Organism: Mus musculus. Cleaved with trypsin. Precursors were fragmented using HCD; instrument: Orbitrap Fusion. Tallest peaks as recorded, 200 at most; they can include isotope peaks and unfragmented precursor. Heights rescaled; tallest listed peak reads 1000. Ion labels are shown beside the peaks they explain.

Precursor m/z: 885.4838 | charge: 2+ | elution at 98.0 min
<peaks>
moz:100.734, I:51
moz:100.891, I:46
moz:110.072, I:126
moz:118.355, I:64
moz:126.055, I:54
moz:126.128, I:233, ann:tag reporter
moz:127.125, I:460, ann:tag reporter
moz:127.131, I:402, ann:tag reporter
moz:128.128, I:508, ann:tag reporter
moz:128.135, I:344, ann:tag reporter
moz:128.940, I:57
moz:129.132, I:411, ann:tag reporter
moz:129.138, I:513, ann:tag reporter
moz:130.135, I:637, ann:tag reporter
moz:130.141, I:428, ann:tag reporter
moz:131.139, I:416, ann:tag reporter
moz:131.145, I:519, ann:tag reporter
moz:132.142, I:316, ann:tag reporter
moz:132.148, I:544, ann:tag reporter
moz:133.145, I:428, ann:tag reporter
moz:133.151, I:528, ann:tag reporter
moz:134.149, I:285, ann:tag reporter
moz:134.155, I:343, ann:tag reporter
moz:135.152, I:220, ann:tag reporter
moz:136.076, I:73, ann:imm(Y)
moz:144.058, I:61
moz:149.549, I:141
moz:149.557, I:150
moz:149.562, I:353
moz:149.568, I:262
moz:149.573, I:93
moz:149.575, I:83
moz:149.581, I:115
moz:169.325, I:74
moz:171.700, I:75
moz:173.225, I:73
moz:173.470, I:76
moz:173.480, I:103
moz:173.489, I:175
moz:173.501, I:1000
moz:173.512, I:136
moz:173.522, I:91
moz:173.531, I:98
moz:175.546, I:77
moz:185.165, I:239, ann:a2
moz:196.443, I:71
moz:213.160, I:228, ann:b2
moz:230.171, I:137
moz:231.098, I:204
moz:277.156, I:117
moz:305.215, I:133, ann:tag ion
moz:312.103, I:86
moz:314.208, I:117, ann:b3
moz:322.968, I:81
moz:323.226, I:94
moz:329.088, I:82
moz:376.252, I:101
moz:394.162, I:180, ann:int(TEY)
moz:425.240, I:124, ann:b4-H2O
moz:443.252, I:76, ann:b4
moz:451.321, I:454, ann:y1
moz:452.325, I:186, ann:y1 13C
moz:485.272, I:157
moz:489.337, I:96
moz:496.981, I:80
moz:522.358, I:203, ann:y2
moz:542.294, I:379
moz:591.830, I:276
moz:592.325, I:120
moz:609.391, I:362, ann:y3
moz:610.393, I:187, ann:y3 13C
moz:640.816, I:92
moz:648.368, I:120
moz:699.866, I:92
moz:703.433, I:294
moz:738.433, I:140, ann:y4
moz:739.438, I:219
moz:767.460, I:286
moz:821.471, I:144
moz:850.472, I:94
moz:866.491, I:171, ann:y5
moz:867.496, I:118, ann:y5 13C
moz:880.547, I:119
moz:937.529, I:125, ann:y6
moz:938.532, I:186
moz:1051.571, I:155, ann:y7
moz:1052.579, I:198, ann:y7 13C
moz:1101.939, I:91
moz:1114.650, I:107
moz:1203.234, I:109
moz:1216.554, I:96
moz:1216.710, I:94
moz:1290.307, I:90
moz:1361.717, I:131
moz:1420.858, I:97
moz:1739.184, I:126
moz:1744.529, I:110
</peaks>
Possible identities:
- VITEYLNAQESAK(tmtpro) (0.99)
Modified residues: a TMTpro tag on K13 | Molecular formula: C72[13C]7H129N17[15N]2O26 | Theoretical neutral mass: 1768.9532 Da | Explained intensity: 57% | Bonds covered: 10 of 12 | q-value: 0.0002 | Source protein: Staphylococcal nuclease domain-containing protein 1 (Snd1, Q78PY7) | Residues: 874-886 | Species: Mus musculus | Precursor neutral mass: 1768.953 Da | Order not shown by the fragments: V1-I2, Y5-L6